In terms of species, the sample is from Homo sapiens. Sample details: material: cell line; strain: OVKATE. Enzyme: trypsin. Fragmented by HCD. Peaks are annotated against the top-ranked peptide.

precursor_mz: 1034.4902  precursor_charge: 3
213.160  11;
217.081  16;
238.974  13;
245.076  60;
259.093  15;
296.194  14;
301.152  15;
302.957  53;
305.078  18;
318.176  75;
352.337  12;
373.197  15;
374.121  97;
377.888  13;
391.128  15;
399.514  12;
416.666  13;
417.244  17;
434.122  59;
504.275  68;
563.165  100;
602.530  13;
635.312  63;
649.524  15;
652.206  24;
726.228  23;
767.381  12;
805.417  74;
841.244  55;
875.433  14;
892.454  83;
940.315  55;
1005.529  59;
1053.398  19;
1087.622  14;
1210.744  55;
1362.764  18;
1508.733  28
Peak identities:
- 301.152: y3-NH3+
- 318.176: y3+
- 391.128: internal TEC(+57.02)
- 417.244: y4+
- 434.122: b3+
- 504.275: y5+
- 563.165: b4+
- 635.312: y6+
- 726.228: b5+
- 805.417: y8+
- 875.433: y9-NH3+
- 892.454: y9+
- 940.315: b7+
- 1005.529: y10+
- 1053.398: b8+
- 1508.733: y14+
Best match: (+43.01)-M(+15.99)NEEYDVIVLGTGLTEC(+57.02)ILSGIMSVNGK [90%]
Mods: carbamylation on the N-terminus, oxidation on M1 and carbamidomethylation on C17
Formula: C131H217N33O47S3
Theoretical neutral mass: 3100.4767 Da
Precursor error: -9.0 ppm
Intensity explained: 57%
Protein match: Rab GDP dissociation inhibitor beta (GDI2, P50395)
Position in protein: 1-28
Species: Homo sapiens
Neutral mass: 3100.449 Da
Order not fixed by the main ion series: M1-E3, D6-V7, V9-L14, T15-I18, G21-I22, N26-K28